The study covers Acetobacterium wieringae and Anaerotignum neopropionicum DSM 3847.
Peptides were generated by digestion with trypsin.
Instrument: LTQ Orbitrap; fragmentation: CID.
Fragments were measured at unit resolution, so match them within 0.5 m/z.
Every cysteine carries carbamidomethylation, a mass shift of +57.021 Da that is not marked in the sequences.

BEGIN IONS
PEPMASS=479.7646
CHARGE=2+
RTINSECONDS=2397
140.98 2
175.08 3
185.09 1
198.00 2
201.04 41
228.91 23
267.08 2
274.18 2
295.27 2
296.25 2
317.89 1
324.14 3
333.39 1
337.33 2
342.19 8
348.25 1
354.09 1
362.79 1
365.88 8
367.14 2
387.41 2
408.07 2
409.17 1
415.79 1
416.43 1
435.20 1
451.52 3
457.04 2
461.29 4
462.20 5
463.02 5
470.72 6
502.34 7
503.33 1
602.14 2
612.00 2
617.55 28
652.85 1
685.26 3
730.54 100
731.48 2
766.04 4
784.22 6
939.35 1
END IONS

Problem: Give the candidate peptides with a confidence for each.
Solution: DILDDLVR (prob. 99%)

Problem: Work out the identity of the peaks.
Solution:
y1+: 175.08
y2+: 274.18
y3+: 387.41
y4+: 502.34
y5+: 617.55
y6+: 730.54
y6++: 365.88
b2+: 228.91
b3+: 342.19
b4+: 457.04
b6+: 685.26
b7+: 784.22
b3-H2O+: 324.14
a2+: 201.04
prec-H2O++: 470.72
y4+ isotope: 503.33
y6+ isotope: 731.48

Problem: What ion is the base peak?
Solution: The peak at m/z 730.54 belongs to y6+, i.e. the last 6 residues (LDDLVR), charge 1+.

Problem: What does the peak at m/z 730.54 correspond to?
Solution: m/z 730.54, ion y6+, the last 6 residues (LDDLVR), charge 1+.